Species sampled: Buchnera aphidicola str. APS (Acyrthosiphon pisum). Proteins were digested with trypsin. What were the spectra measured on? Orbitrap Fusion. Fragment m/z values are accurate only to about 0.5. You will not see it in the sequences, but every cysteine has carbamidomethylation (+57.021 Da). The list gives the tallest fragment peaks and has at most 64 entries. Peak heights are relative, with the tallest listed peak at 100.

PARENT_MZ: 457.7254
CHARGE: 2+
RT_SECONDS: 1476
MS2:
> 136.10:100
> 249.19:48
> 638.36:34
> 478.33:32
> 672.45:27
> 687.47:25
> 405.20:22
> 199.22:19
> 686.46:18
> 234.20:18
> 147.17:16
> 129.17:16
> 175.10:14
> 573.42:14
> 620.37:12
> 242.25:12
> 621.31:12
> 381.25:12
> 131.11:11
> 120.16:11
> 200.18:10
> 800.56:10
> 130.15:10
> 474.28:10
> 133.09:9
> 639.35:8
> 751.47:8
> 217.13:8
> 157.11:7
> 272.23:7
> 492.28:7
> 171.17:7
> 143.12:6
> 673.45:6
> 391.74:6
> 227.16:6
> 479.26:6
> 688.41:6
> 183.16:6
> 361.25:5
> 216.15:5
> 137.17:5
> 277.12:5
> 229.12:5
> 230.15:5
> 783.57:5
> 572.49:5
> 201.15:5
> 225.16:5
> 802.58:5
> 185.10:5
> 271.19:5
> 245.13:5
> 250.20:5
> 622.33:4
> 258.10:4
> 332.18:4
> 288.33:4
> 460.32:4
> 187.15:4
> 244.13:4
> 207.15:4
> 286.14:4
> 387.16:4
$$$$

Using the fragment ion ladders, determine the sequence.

A neutral mass of 913.436 Da follows from the precursor at m/z 457.7254 with charge 2+.

The y series is read from the C-terminus and starts from water plus a proton (19.018):
y1 147.17: +128.15 = K/Q
y2 234.20: +87.03 = S
y3 381.25: +147.05 = F
y4 478.33: +97.08 = P
y5 638.36: +160.03 = C(+57.02)
y6 751.47: +113.11 = L/I
From the final y ion to the whole peptide (MH+): 162.97 = Y

The spectrum is assigned to YICPFSK, calculated mass 913.437 Da. These steps cannot tell L from I or K from Q.

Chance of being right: 0.99
Matched peaks:
249.19 → a(2)
638.36 → y(5)
478.33 → y(4)
234.20 → y(2)
147.17 → y(1)
129.17 → y(1)-H2O
620.37 → y(5)-H2O
381.25 → y(3)
120.16 → imm F
639.35 → y(5) M+1
751.47 → y(6)
217.13 → y(2)-NH3
479.26 → y(4) M+1
216.15 → y(2)-H2O
277.12 → b(2)
460.32 → y(4)-H2O